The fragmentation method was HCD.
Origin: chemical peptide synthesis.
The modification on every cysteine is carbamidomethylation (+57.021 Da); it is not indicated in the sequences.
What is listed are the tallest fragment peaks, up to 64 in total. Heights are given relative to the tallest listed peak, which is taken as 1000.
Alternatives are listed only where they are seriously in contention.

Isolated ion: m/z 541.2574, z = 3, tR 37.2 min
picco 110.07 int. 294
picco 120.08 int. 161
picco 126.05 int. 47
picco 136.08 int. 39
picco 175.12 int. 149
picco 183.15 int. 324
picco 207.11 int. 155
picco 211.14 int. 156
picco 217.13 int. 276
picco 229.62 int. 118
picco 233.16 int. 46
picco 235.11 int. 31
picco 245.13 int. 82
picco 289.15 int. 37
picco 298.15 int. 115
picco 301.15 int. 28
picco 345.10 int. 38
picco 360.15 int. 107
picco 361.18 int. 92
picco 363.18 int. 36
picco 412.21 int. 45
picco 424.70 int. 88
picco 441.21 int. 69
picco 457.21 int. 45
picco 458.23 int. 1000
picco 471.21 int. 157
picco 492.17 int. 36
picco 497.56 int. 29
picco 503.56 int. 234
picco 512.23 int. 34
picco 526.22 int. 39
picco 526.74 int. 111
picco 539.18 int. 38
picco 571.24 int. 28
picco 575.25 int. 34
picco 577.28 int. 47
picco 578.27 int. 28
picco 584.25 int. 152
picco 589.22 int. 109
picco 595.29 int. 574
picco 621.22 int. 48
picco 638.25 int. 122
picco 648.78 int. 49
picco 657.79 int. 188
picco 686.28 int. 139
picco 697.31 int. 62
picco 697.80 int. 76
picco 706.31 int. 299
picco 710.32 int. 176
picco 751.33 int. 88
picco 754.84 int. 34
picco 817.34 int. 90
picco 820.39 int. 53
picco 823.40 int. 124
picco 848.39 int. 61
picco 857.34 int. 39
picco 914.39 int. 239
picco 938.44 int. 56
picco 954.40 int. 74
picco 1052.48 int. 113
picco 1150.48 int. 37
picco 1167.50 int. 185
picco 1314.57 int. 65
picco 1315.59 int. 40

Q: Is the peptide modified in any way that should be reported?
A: The answer is no.

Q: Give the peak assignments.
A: y(1) +R 175.12, y(3) +GE 361.18, y(4) +P 458.23, y(4)++ 229.62, y(5) +H 595.29, y(5)++ 298.15, y(6) +D 710.32, y(7) +L 823.40, y(7)++ 412.21, y(8) +D 938.44, y(9) +N 1052.48, y(9)++ 526.74, y(10) +D 1167.50, y(10)++ 584.25, y(11) +F 1314.57, y(11)++ 657.79, y(12)++ +P 706.31, y(12)+++ 471.21, y(13)++ +P 754.84, y(13)+++ 503.56, b(2) +IP 211.14, y(4)-NH3 441.21, y(5)-H2O 577.28, y(5)-NH3 578.27, y(5)-H2O++ 289.15, y(10)-NH3 1150.48, y(10)-H2O++ 575.25, y(11)-H2O++ 648.78, y(12)-H2O++ 697.31, y(12)-NH3++ 697.80, a(2) 183.15, int. PF-CO 217.13, int. PF 245.13, int. DND 345.10, int. PFD 360.15, int. PPFD 457.21, int. FDND 492.17, int. PFDND 589.22, int. PPFDND 686.28, immonium H 110.07, immonium F 120.08

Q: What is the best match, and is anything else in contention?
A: IPPFDNDLDHPGER (secure)